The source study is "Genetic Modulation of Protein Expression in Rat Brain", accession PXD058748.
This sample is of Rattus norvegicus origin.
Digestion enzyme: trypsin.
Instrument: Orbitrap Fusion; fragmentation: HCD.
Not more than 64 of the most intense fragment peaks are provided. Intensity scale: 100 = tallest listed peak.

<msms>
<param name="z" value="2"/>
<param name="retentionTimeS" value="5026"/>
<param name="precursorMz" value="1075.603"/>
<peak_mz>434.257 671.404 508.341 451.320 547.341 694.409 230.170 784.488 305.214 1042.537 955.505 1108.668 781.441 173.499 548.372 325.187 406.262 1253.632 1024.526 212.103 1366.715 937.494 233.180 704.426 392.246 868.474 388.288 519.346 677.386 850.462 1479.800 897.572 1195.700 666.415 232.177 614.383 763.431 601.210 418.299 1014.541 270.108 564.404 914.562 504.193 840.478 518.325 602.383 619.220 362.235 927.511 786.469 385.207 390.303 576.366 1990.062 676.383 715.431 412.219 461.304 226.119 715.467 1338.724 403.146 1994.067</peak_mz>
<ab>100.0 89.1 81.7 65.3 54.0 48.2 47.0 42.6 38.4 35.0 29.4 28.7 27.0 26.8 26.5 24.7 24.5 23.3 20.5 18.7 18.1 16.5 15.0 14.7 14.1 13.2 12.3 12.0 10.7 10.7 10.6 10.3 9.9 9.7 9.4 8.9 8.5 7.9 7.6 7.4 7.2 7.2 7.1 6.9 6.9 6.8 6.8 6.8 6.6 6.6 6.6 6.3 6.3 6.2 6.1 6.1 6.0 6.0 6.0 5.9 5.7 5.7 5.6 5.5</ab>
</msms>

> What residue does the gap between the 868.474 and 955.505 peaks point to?
Subtraction gives 87.031, which matches the residue mass of serine (S) (87.032).

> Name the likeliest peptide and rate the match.
1. [TMTpro]-ELFSSSSPNIIYGK[TMTpro] (almost certain, 99%)

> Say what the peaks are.
y1 = 451.32, y2 = 508.34, y3 = 671.40, y4 = 784.49, y5 = 897.57, y7 = 1108.67, y8 = 1195.70, b1 = 434.26, b2 = 547.34, b3 = 694.41, b4 = 781.44, b5 = 868.47, b6 = 955.51, b7 = 1042.54, b9 = 1253.63, b10 = 1366.72, b11 = 1479.80, y10-H2O^2 = 676.38, b4-H2O = 763.43, b5-H2O = 850.46, b6-H2O = 937.49, b7-H2O = 1024.53, a1 = 406.26, a2 = 519.35, a3 = 666.42, a5 = 840.48, a6 = 927.51, a7 = 1014.54, a10 = 1338.72, PN internal = 212.10, PNI internal = 325.19, SPNI internal = 412.22, cleaved tag = 305.21

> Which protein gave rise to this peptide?
Mitochondrial import inner membrane translocase subunit Tim21 (Timm21, Q5U2X7), residues 130 to 143; number of other genes with the same peptide: 1.

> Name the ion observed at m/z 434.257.
At m/z 434.257: b1, corresponding to the first residue (E), charge 1+.